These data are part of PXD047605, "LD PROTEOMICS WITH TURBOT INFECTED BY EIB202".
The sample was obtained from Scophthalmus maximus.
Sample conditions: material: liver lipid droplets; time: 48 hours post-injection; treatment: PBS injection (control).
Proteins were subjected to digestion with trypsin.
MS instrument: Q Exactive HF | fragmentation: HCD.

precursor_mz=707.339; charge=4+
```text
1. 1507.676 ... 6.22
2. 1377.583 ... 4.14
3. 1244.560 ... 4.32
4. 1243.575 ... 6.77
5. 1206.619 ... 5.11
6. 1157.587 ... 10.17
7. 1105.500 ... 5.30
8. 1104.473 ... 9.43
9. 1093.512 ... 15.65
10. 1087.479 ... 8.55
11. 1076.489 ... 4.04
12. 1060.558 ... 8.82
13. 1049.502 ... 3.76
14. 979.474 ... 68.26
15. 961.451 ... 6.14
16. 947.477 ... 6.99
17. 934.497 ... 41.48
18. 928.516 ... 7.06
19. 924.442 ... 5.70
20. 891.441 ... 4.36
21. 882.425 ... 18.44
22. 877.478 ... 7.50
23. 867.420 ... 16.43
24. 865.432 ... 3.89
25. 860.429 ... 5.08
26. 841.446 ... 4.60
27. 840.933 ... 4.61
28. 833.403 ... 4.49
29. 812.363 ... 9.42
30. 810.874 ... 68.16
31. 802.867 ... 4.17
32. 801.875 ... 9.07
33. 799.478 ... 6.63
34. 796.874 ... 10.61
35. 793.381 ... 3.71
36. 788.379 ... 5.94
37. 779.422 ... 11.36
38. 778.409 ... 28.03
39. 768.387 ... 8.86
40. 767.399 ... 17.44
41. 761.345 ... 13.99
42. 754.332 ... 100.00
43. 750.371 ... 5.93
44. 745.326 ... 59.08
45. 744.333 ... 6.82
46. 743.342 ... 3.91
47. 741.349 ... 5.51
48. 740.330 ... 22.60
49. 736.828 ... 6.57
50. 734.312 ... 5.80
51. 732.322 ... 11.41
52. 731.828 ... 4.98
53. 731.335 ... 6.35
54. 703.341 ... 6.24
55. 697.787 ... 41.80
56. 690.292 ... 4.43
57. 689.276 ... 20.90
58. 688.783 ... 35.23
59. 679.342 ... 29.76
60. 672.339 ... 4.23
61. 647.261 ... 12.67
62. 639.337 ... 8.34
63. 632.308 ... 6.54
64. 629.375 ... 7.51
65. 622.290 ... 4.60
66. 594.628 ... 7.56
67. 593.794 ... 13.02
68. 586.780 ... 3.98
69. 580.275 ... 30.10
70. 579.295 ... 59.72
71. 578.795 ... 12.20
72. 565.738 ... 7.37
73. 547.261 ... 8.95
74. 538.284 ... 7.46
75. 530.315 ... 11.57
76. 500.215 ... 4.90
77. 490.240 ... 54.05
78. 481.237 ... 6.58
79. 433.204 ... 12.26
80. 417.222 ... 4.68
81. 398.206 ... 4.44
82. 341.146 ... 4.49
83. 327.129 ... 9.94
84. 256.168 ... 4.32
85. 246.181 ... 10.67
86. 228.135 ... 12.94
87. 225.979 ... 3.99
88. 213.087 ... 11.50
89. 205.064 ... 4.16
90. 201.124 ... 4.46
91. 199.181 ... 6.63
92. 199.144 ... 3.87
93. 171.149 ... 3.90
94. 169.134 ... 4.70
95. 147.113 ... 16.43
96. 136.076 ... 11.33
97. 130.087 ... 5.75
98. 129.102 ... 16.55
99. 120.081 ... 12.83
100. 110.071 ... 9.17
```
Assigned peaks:
| m/z | ion |
|---|---|
| 147.113 | y1 +K |
| 246.181 | y2 +V |
| 538.284 | y4 +YE |
| 639.337 | y5 +T |
| 767.399 | y6 +Q |
| 882.425 | y7 +D |
| 979.474 | y8 +P |
| 490.240 | y8²⁺ |
| 1093.512 | y9 +N |
| 547.261 | y9²⁺ |
| 1206.619 | y10 +L |
| 500.215 | b8²⁺ |
| 565.738 | b9²⁺ +M |
| 647.261 | b10²⁺ +Y |
| 697.787 | b11²⁺ +T |
| 1507.676 | b12 +L |
| 754.332 | b12²⁺ |
| 810.874 | b13²⁺ +I |
| 867.420 | b14²⁺ +L |
| 924.442 | b15²⁺ +N |
| 129.102 | y1-H2O |
| 130.087 | y1-NH3 |
| 750.371 | y6-NH3 |
| 433.204 | y7-NH3²⁺ |
| 961.451 | y8-H2O |
| 481.237 | y8-H2O²⁺ |
| 1076.489 | y9-NH3 |
| 688.783 | b11-H2O²⁺ |
| 689.276 | b11-NH3²⁺ |
| 745.326 | b12-H2O²⁺ |
| 801.875 | b13-H2O²⁺ |
| 213.087 | int PD |
| 228.135 | int LN |
| 327.129 | int NPD |
| 341.146 | int PDQ |
| 110.071 | immonium H |
| 136.076 | immonium Y |
Peptide call: C[Carbamidomethyl]KDDELTHMYTLILNPDQTYEVK
Chance of being right: 99%
PTMs: carbamidomethylation on C1 | Theoretical neutral mass: 2825.3252 Da | Matched intensity: 56% | Bonds covered: 14 of 22 | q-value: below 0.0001 | Order not fixed by the main ion series: C1-H8, Y20-E21
Probably mixed in: GM[Oxidation]SLNLEPDNVGVVVFGNDK [z=3] - b2 205.064, y5 580.275, b6 632.308, y6 679.342, b7 761.345, y7 778.409, y8 877.478, y9 934.497, b10 1087.479